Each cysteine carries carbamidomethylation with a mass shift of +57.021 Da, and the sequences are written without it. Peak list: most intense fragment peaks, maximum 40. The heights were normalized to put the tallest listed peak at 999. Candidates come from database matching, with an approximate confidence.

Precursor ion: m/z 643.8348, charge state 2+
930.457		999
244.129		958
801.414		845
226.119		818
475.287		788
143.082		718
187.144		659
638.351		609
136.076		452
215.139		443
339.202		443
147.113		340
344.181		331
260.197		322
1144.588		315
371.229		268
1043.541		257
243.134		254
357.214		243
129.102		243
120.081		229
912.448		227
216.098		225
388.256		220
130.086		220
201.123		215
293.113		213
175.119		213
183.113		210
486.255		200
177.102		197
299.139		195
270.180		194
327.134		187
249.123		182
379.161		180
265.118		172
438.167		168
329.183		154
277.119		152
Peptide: [Carbamyl]-VTIEYYSQLK (confidence 99%)
Modified residues: carbamylation on the N-terminus | Formula: C59H91N13O19 | Explained intensity: 88% | Bond coverage: 9 of 9 | Protein: 4-trimethylaminobutyraldehyde dehydrogenase (ALDH9A1, P49189) | Protein's organism: Homo sapiens | Neutral mass: 1285.655 Da | Residues whose order the peaks leave open: none
Ions assigned: 147.113 = y(1) | 260.197 = y(2) | 388.256 = y(3) | 475.287 = y(4) | 638.351 = y(5) | 801.414 = y(6) | 930.457 = y(7) | 1043.541 = y(8) | 1144.588 = y(9) | 143.082 = b(1) | 244.129 = b(2) | 357.214 = b(3) | 486.255 = b(4) | 129.102 = y(1)-H2O | 130.086 = y(1)-NH3 | 371.229 = y(3)-NH3 | 912.448 = y(7)-H2O | 226.119 = b(2)-H2O | 339.202 = b(3)-H2O | 187.144 = int. TI-CO | 215.139 = int. TI | 216.098 = int. SQ | 243.134 = int. IE | 265.118 = int. EY-CO | 293.113 = int. EY | 299.139 = int. YY-CO | 327.134 = int. YY | 329.183 = int. SQL | 344.181 = int. TIE | 379.161 = int. YSQ | 136.076 = Imm-Y

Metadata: Material from Homo sapiens was analysed. Conditions of this sample: clinical group: histologically normal; time: adult; material: CD4+ T cells; extract: basic reversed-phase peptide fractionation; method: basic reversed-phase fractionation, LTQ Orbitrap Elite; fraction: 09. Cleavage enzyme: trypsin. Fragment ions were generated by HCD.